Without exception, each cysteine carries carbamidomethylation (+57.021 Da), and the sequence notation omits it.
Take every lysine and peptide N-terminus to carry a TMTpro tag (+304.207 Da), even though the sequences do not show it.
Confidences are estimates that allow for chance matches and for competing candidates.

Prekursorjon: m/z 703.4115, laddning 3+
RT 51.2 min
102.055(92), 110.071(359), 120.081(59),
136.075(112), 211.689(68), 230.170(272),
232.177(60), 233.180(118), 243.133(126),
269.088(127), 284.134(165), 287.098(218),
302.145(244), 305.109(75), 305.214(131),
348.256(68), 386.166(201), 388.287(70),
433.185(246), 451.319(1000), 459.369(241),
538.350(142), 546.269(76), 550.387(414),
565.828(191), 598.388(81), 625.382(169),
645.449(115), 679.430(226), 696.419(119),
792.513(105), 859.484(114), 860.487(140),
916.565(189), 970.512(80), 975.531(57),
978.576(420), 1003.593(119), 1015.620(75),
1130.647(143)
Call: VRALEAAN(deam)GELEVK
Est. probability: 90%
PTMs: deamidation on N8
Calculated monoisotopic mass: 2107.2134 Da
Matched intensity: 40%
Species: Homo sapiens
Measured neutral mass: 2107.213 Da
Order taken from the database: V1-A7, G9-E10
Ions assigned: 451.319 y1, 978.576 y6, 550.387 y2, 679.430 y3, 565.828 b8²⁺, 1130.647 b8, 305.214 intact tag, 792.513 y4, 102.055 Imm-E, 1015.620 b7

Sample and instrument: The origin of the sample is Homo sapiens. Urea lysis, reduction/alkylation, Lys-C digestion, TMTpro 16-plex labelling, pooling, high-pH reversed-phase fractionation into 24 concatenated fractions; nanoLC C18 120-min gradient, Q Exactive HF-X, top-20 DDA. The fragments were produced by HCD.